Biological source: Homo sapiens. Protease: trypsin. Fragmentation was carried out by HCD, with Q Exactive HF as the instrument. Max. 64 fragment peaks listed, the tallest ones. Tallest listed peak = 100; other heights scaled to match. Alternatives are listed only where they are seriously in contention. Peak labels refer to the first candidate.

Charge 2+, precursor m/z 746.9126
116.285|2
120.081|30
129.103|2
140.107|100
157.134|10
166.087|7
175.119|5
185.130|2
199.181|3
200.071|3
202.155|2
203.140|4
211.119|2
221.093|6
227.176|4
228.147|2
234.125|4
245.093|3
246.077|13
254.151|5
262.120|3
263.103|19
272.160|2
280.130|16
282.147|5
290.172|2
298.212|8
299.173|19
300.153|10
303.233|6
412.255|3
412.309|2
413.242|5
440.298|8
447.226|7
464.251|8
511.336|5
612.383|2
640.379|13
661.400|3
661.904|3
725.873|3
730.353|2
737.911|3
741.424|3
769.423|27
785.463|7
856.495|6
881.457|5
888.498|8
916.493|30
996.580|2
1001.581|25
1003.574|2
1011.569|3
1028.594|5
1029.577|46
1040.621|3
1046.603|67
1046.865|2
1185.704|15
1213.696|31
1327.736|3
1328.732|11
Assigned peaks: b9+ = 1029.577, b10+ = 1213.696, b8+ = 916.493, immonium F = 120.081, b7+ = 769.423, a9+ = 1001.581, y2-NH3+ = 263.103, y2+ = 280.130, a10+ = 1185.704, b6+ = 640.379, b4+ = 440.298, y3+ = 464.251, a8+ = 888.498, y3-NH3+ = 447.226, y1+ = 166.087, int(IVAE) = 413.242, b5+ = 511.336, y2-H2O+ = 262.120, b9-H2O+ = 1011.569, precursor-H2O++ = 737.911, a7+ = 741.424, b11+ = 1327.736, int(LK(+56.03)N) = 412.255, a6+ = 612.383, b2-NH3+ = 211.119, b2+ = 228.147
Possible peptides:
1. ARIVAEEFLK(+56.03)NF (90%)
Modified residues: propionylation on K10
Elemental formula: C70H109N17O19
Theoretical neutral mass: 1491.8086 Da
Intensity explained: 49%
Organism: Homo sapiens
Precursor neutral mass: 1491.811 Da